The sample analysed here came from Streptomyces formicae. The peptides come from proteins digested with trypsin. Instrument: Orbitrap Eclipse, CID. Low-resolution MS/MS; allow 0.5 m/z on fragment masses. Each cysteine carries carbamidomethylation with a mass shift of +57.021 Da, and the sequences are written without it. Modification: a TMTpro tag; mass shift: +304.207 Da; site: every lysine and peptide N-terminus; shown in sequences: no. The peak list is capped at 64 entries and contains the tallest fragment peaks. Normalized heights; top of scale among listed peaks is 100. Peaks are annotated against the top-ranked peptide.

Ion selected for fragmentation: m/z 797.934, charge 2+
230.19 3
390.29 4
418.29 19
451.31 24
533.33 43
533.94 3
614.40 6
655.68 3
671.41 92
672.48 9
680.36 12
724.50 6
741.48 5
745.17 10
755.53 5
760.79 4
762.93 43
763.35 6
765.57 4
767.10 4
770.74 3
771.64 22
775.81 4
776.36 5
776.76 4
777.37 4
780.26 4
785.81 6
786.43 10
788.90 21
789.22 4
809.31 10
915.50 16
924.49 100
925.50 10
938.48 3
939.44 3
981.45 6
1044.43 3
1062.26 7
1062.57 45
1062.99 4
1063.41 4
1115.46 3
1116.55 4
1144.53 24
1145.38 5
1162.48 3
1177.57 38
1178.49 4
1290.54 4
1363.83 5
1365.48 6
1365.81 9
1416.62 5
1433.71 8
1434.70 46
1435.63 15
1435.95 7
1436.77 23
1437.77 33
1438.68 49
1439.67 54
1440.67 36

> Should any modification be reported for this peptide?
Negative.

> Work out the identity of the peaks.
* 451.31 = y1
* 614.40 = y2
* 671.41 = y3
* 786.43 = y4
* 915.50 = y5
* 1062.57 = y6
* 1177.57 = y7
* 418.29 = b1
* 533.33 = b2
* 680.36 = b3
* 809.31 = b4
* 924.49 = b5
* 981.45 = b6
* 1144.53 = b7
* 390.29 = a1
* 1116.55 = a7
* 788.90 = precursor-H2O^2
* 672.48 = y3 isotope
* 925.50 = b5 isotope
* 1145.38 = b7 isotope
* 1178.49 = y7 isotope

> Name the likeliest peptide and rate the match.
IDFEDGYK
ID confidence: 99%

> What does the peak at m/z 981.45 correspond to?
You are looking at b6 at m/z 981.45, which corresponds to the first 6 residues (IDFEDG), charge 1+.

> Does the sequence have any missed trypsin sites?
Count: 0.